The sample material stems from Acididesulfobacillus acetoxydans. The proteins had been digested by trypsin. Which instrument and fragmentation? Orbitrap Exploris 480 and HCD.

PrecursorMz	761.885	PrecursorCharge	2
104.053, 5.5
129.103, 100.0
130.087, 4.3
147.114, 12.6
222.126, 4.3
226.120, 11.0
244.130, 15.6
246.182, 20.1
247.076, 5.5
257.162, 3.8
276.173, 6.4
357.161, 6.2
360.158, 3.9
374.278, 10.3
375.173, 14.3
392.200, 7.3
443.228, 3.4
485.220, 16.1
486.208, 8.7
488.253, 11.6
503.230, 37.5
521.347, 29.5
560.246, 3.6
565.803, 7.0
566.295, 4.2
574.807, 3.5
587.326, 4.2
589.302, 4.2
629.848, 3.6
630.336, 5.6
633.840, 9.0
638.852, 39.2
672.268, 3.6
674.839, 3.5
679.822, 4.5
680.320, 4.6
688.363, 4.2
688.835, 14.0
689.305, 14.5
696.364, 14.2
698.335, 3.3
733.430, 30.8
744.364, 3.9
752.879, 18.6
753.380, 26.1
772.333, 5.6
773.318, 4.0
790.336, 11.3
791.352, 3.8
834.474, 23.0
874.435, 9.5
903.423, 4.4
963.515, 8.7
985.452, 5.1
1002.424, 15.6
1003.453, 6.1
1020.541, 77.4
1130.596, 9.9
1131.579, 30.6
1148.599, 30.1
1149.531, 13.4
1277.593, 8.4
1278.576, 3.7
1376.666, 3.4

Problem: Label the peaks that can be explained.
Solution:
147.114: y1 +K
246.182: y2 +V
374.278: y3 +K
521.347: y4 +F
733.430: y6 +PD
834.474: y7 +T
963.515: y8 +E
1020.541: y9 +G
1148.599: y10 +Q
574.807: y10 2+
638.852: y11 2+ +K
696.364: y12 2+ +D
247.076: b2 +MD
375.173: b3 +K
503.230: b4 +Q
560.246: b5 +G
689.305: b6 +E
790.336: b7 +T
1002.424: b9 +PD
1277.593: b11 +FK
1376.666: b12 +V
688.835: b12 2+
129.103: y1-H2O
130.087: y1-NH3
1130.596: y10-H2O
1131.579: y10-NH3
565.803: y10-H2O 2+
566.295: y10-NH3 2+
629.848: y11-H2O 2+
630.336: y11-NH3 2+
357.161: b3-H2O
485.220: b4-H2O
486.208: b4-NH3
672.268: b6-NH3
772.333: b7-H2O
773.318: b7-NH3
679.822: b12-H2O 2+
680.320: b12-NH3 2+
752.879: prec-H2O 2+
753.380: prec-NH3 2+
244.130: internal-DK
257.162: internal-KQ
276.173: internal-FK
360.158: internal-PDF
443.228: internal-KQGE
488.253: internal-PDFK
587.326: internal-PDFKV
104.053: immonium M

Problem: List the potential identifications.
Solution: MDKQGETPDFKVK [0.99]

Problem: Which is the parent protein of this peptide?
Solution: Iron-sulfur cluster carrier protein (DEACI_2121, A0A8S0WNR6), residues 1 to 13 (other genes whose proteins hold it: 1).

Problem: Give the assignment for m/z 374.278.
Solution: For m/z 374.278, the assignment is y3: the last 3 residues (KVK), charge 1+.

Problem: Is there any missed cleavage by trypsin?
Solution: The missed-cleavage count is 2, with no cut after K3 and K11.